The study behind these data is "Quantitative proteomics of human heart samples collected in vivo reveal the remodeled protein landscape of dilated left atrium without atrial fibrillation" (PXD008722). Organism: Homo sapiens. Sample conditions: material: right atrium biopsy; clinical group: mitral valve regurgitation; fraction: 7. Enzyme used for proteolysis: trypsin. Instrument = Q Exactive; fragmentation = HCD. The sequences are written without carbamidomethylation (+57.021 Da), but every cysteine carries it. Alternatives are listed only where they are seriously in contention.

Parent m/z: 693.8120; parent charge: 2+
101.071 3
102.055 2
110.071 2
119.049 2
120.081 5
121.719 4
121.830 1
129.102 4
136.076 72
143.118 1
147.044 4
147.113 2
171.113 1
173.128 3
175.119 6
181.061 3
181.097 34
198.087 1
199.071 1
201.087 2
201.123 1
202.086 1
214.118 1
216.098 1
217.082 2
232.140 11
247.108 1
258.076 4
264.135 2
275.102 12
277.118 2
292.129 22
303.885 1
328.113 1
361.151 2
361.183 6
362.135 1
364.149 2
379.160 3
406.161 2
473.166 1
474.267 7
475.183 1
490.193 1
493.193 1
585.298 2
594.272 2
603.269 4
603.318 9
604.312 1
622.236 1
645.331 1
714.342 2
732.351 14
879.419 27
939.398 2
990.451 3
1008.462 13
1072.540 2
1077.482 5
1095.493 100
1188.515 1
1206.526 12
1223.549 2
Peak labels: 101.071 = imm. Q; 102.055 = imm. E; 120.081 = imm. F; 136.076 = imm. Y; 175.119 = y1; 198.087 = internal QS-18; 199.071 = internal SE-18; 216.098 = internal QS; 217.082 = internal SE; 232.140 = y2; 264.135 = a2; 275.102 = b2-17; 277.118 = internal EF; 292.129 = b2; 361.151 = b3-18; 361.183 = y3; 362.135 = b3-17; 364.149 = internal SEF; 379.160 = b3; 406.161 = internal EFE; 474.267 = y4; 490.193 = b4-18; 493.193 = internal SEFE; 585.298 = y5-18; 603.269 = y10-18(2+); 714.342 = y6-18; 732.351 = y6; 879.419 = y7; 990.451 = y8-18; 1008.462 = y8; 1077.482 = y9-18; 1095.493 = y9; 1206.526 = y10-17; 1223.549 = y10
Best match: YQSEFEEIEGR
Probability correct: 0.99
Alternative assignments: none in contention
Modifications: none; Elemental formula: C60H87N15O23; Monoisotopic mass: 1385.6099 Da; Share of listed intensity explained: 79%; Backbone bonds with an ion: 9 of 10; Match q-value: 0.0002; From protein: Dystrophin (DMD, P11532); Protein's organism: Homo sapiens